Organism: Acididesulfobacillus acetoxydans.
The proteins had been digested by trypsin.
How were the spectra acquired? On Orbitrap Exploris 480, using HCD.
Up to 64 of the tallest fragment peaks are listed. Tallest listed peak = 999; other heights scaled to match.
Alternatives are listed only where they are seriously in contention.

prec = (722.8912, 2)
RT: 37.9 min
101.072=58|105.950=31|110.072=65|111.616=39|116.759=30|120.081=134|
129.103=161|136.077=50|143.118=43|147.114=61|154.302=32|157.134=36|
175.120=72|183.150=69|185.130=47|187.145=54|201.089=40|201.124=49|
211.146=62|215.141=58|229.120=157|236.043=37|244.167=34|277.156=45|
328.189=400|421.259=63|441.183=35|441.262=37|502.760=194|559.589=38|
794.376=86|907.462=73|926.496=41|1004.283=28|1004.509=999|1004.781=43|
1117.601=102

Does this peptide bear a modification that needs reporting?
Modifications to report: none.

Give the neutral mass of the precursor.
Take the m/z, subtract 1.00728, multiply what remains by 2, and you get 1443.768 Da.

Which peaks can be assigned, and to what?
F immonium = 120.08; y1 = 175.12; int LP-CO = 183.15; a2 = 201.12; int LP = 211.15; b2 = 229.12; b3 = 328.19; y3 = 421.26; y8²⁺ = 502.76; y6 = 794.38; y7 = 907.46; y8 = 1004.51; y9 = 1117.60

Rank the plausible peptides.
IDVLPLEEDFVR 99%

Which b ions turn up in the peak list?
b2 and b3.